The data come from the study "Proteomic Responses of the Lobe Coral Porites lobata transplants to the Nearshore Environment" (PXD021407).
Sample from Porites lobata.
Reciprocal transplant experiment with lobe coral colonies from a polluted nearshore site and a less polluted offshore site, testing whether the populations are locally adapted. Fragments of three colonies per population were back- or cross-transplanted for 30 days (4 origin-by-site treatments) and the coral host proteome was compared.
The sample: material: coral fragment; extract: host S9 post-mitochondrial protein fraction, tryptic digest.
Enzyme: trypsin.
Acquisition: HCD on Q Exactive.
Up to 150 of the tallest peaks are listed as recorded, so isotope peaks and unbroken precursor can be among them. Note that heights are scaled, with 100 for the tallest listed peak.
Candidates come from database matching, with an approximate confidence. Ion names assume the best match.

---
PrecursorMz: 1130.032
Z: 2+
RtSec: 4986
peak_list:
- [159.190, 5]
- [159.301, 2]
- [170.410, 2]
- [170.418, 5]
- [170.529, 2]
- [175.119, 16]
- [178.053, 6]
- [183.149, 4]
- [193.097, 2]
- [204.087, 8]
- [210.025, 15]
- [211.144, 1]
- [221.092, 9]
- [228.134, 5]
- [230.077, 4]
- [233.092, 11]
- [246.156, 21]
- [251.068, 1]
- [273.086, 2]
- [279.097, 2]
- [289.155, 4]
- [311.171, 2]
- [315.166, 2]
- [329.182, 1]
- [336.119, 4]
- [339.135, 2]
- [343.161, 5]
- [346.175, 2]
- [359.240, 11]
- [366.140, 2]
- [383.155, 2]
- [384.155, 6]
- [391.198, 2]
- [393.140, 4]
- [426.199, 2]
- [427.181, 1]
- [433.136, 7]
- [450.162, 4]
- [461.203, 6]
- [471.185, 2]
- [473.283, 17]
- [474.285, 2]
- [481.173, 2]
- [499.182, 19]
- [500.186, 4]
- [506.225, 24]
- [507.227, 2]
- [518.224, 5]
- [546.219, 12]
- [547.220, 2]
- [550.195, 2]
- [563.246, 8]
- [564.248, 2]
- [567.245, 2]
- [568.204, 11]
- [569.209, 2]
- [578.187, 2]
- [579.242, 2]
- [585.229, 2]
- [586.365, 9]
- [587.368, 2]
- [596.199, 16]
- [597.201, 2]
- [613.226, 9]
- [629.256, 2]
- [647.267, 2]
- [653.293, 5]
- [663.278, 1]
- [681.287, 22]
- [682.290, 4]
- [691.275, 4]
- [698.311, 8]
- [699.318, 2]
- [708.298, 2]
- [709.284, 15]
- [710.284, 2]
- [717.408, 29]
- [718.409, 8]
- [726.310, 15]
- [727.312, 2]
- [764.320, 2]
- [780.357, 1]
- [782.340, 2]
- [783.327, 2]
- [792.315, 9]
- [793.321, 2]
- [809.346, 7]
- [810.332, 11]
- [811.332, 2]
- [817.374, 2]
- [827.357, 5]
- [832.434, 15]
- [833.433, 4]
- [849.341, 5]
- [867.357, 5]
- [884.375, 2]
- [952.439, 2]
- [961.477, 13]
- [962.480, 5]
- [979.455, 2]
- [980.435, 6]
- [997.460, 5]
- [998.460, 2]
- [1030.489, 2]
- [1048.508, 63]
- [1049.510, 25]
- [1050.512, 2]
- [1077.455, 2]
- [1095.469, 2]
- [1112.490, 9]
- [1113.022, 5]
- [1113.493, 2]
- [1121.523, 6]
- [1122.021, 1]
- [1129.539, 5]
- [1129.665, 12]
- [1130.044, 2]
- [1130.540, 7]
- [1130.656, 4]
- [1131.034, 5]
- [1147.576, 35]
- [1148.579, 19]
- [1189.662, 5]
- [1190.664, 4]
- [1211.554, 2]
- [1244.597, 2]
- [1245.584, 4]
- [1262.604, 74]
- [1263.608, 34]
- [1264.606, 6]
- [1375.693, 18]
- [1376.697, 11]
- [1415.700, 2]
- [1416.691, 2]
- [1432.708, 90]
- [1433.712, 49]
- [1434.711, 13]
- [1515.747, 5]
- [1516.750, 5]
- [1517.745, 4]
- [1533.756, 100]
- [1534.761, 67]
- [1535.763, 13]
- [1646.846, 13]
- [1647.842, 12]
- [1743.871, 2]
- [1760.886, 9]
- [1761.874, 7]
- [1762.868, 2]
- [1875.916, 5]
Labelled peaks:
  175.119 y1 +R
  246.156 y2 +A
  359.240 y3 +I
  473.283 y4 +N
  586.365 y5 +L
  717.408 y6 +M
  832.434 y7 +D
  961.477 y8 +E
  1048.508 y9 +S
  1147.576 y10 +V
  1262.604 y11 +D
  1375.693 y12 +L
  1432.708 y13 +G
  1533.756 y14 +T
  1646.846 y15 +L
  1760.886 y16 +N
  1875.916 y17 +D
  221.092 b2 +YG
  384.155 b3 +Y
  499.182 b4 +D
  613.226 b5 +N
  726.310 b6 +L
  827.357 b7 +T
  884.375 b8 +G
  997.460 b9 +L
  1112.490 b10 +D
  1211.554 b11 +V
  1030.489 y9-H2O
  1244.597 y11-H2O
  1245.584 y11-NH3
  1515.747 y14-H2O
  1743.871 y16-NH3
  481.173 b4-H2O
  596.199 b5-NH3
  708.298 b6-H2O
  709.284 b6-NH3
  809.346 b7-H2O
  810.332 b7-NH3
  867.357 b8-NH3
  979.455 b9-H2O
  980.435 b9-NH3
  1095.469 b10-NH3
  193.097 a2
  471.185 a4
  585.229 a5
  698.311 a6
  1121.523 prec-NH3 2+
  228.134 int NL
  230.077 int DN
  279.097 int YD
  311.171 int NLT-H2O
  329.182 int NLT
  336.119 int GYD
  343.161 int DNL
  393.140 int YDN
  450.162 int GYDN
  506.225 int YDNL
  474.285 y4 isotope
  500.186 b4 isotope
  507.227 int YDNL isotope
  587.368 y5 isotope
  597.201 b5-NH3 isotope
  699.318 a6 isotope
  710.284 b6-NH3 isotope
  718.409 y6 isotope
  727.312 b6 isotope
  811.332 b7-NH3 isotope
  833.433 y7 isotope
  962.480 y8 isotope
  998.460 b9 isotope
  1049.510 y9 isotope
  1050.512 y9 2nd isotope
  1113.493 b10 isotope
  1122.021 prec-NH3 2+ isotope
  1148.579 y10 isotope
  1263.608 y11 isotope
  1264.606 y11 2nd isotope
  1376.697 y12 isotope
  1433.712 y13 isotope
  1434.711 y13 2nd isotope
  1516.750 y14-H2O isotope
  1517.745 y14-H2O 2nd isotope
  1534.761 y14 isotope
  1535.763 y14 2nd isotope
  1647.842 y15 isotope
Best hit: YGYDNLTGLDVSEDMLNIAR (confidence 99%)
Modified residues: none
Elemental formula: C97H151N25O35S
Intensity explained: 80%